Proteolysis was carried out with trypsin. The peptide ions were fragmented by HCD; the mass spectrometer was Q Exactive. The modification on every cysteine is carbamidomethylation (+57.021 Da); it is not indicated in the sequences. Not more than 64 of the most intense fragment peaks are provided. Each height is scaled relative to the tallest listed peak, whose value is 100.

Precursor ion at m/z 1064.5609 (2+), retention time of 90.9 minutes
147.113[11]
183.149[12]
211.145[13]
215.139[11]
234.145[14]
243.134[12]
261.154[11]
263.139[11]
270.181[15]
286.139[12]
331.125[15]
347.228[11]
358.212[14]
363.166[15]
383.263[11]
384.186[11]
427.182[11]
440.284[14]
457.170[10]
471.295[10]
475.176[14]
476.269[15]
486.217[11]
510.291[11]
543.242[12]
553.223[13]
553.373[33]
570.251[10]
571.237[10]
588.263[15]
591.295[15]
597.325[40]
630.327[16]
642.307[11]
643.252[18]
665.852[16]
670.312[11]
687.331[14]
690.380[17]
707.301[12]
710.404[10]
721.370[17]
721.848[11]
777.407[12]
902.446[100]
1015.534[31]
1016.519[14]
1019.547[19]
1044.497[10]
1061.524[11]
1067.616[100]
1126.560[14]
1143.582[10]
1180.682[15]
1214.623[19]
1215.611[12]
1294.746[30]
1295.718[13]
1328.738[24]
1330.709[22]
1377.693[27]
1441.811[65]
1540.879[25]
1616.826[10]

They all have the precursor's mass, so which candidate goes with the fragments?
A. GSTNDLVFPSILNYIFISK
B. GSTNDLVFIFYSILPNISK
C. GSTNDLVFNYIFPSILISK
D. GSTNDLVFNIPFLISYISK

(D)

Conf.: 90%
Peak annotations:
1067.616 y9
1441.811 y12
597.325 y5
1294.746 y11
1540.879 y13
1180.682 y10
588.263 b6
331.125 internal TND
475.176 b5
687.331 b7
234.145 y2
358.212 internal IPF
510.291 y4
670.312 b7-NH3
347.228 y3
147.113 y1
1061.524 b10
710.404 y6
1044.497 b10-NH3
457.170 b5-H2O
571.237 b6-NH3
570.251 b6-H2O
471.295 internal IPFL